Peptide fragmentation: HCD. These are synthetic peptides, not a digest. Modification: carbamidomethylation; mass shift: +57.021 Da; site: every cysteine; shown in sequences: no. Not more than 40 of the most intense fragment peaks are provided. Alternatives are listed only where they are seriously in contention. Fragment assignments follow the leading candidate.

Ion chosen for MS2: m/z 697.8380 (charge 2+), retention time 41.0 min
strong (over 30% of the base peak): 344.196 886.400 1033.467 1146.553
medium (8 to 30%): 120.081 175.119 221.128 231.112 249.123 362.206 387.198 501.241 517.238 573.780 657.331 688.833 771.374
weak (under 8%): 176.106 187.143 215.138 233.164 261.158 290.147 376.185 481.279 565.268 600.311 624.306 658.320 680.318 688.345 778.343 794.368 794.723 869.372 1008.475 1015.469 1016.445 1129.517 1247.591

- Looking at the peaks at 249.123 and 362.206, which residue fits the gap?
  It works out to 113.083, which fits leucine or isoleucine (L/I) (residue mass 113.084).

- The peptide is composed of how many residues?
  Residues: 12.

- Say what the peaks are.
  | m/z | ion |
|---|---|
| 175.119 | y1 |
| 290.147 | y2 |
| 387.198 | y3 |
| 501.241 | y4 |
| 600.311 | y5 |
| 657.331 | y6 |
| 771.374 | y7 |
| 886.400 | y8 |
| 1033.467 | y9 |
| 517.238 | y9++ |
| 1146.553 | y10 |
| 573.780 | y10++ |
| 1247.591 | y11 |
| 249.123 | b2 |
| 362.206 | b3 |
| 624.306 | b5 |
| 1008.475 | b9 |
| 869.372 | y8-NH3 |
| 1016.445 | y9-NH3 |
| 1129.517 | y10-NH3 |
| 565.268 | y10-NH3++ |
| 231.112 | b2-H2O |
| 344.196 | b3-H2O |
| 778.343 | b7-NH3 |
| 221.128 | a2 |
| 688.833 | prec-H2O++ |
| 187.143 | internal TI-CO |
| 215.138 | internal TI |
| 233.164 | internal IF-CO |
| 261.158 | internal IF |
| 376.185 | internal IFD |
| 120.081 | imm F |

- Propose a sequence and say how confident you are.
  FTIFDNGVNPDR - 0.99

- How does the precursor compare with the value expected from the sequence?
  -0.8 ppm, based on a calculated m/z of 697.8386.

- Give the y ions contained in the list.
  y1, y2, y3, y4, y5, y6, y7, y8, y9, y10 and y11.